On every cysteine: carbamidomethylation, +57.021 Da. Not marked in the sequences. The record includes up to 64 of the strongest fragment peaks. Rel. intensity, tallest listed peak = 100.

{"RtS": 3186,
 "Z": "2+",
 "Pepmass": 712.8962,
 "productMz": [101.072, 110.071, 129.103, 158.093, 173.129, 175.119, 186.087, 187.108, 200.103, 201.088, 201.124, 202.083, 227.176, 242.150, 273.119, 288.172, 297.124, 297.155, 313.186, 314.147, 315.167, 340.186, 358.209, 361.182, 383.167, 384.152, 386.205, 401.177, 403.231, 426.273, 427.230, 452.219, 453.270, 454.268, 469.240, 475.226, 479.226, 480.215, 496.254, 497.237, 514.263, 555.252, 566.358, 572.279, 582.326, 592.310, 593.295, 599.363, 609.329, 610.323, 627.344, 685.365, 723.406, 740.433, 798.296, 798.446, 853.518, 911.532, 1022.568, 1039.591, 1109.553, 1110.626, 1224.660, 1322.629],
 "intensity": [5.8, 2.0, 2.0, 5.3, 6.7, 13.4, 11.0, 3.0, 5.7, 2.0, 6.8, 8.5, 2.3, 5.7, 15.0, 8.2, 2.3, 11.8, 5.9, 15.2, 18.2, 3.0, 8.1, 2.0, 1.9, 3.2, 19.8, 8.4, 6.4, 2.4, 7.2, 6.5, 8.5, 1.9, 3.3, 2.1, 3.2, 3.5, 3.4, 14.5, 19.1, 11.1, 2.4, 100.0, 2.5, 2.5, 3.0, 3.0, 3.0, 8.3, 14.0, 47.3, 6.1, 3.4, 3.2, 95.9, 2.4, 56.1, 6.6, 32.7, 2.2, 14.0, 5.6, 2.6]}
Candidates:
1. LSNAQIIIPNGER | 99%
Calculated mass: 1423.7783 Da | Precursor mass error: -0.3 ppm | Share of listed intensity explained: 88% | Cleavages seen: 10 of 12 | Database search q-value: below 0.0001 | Source protein: Energy-dependent translational throttle protein EttA (ettA, A1B3K6) | Residues: 302-314 | Taxon: Paracoccus denitrificans | Measured neutral mass: 1423.778 Da | Residues the ladder does not order: L1-S2, G11-E12
Identified fragments:
* 572.279 = y5
* 798.446 = y7
* 911.532 = y8
* 685.365 = y6
* 1039.591 = y9
* 386.205 = b4
* 514.263 = b5
* 315.167 = b3
* 314.147 = int NAQ
* 273.119 = int SNA
* 497.237 = b5-NH3
* 627.344 = b6
* 1110.626 = y10
* 175.119 = y1
* 297.155 = b3-H2O
* 555.252 = y5-NH3
* 186.087 = int NA
* 202.083 = int SN
* 401.177 = int SNAQ
* 610.323 = b6-NH3
* 358.209 = a4
* 427.230 = int NAQI
* 201.124 = b2
* 173.129 = a2
* 1022.568 = y9-NH3
* 723.406 = b7-NH3
* 313.186 = int AQI
* 101.072 = immonium Q
* 200.103 = int AQ
* 242.150 = int QI
* 1224.660 = y11
* 158.093 = y1-NH3
* 740.433 = b7
* 496.254 = b5-H2O
* 609.329 = b6-H2O
* 426.273 = int AQII
* 853.518 = b8
* 227.176 = int II
* 475.226 = y4
* 361.182 = y3

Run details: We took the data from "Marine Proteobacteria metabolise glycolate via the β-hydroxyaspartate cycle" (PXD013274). The analysed material came from Paracoccus denitrificans PD1222. Recorded for this sample: strain: PD1222; material: cells; time: mid-exponential phase; extract: SDS lysate, tryptic peptides (SP3). The enzyme used for digestion was trypsin. The spectra were recorded on Q Exactive.